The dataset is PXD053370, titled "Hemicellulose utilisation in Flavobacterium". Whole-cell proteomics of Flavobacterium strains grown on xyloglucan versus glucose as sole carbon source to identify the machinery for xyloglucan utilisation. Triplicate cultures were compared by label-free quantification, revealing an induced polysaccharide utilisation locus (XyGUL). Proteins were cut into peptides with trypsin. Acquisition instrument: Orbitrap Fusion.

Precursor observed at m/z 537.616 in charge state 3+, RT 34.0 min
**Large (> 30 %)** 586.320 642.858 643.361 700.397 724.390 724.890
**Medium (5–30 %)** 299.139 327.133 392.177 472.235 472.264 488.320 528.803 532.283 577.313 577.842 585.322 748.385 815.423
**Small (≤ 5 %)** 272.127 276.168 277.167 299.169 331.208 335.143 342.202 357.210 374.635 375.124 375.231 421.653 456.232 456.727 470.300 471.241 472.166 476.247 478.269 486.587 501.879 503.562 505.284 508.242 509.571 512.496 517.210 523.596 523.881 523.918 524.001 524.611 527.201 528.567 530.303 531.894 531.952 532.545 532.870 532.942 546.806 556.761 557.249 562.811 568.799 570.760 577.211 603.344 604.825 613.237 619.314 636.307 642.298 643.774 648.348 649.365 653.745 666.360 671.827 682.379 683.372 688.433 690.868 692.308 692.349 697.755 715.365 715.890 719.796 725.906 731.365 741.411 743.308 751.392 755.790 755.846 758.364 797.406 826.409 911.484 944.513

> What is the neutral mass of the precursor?
By the relation M = (m/z − 1.00728) × 3, M is 1609.826 Da.

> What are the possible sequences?
YYIDLKDPDLVTR (high, 99%)

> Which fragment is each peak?
y2+ = 276.168, a2+ = 299.139, b2+ = 327.133, internal-IDL = 342.202, internal-DLK = 357.210, y3+ = 375.231, internal-YID = 392.177, b7++ = 456.232, y4-H2O+ = 470.300, internal-DLKD = 472.235, y8++ = 472.264, y4+ = 488.320, y9++ = 528.803, y10-H2O++ = 577.313, y10++ = 586.320, y5+ = 603.344, y11++ = 642.858, y11++ isotope = 643.361, y6-H2O+ = 682.379, y6-NH3+ = 683.372, y6+ = 700.397, y12++ = 724.390, y12++ isotope = 724.890, y7-H2O+ = 797.406, y7+ = 815.423

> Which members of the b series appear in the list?
b2 and b7.

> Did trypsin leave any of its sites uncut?
The missed-cleavage count is 1, with no cut after K6.

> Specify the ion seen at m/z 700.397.
Ion y6+ is the peak at m/z 700.397: the last 6 residues (PDLVTR), charge 1+.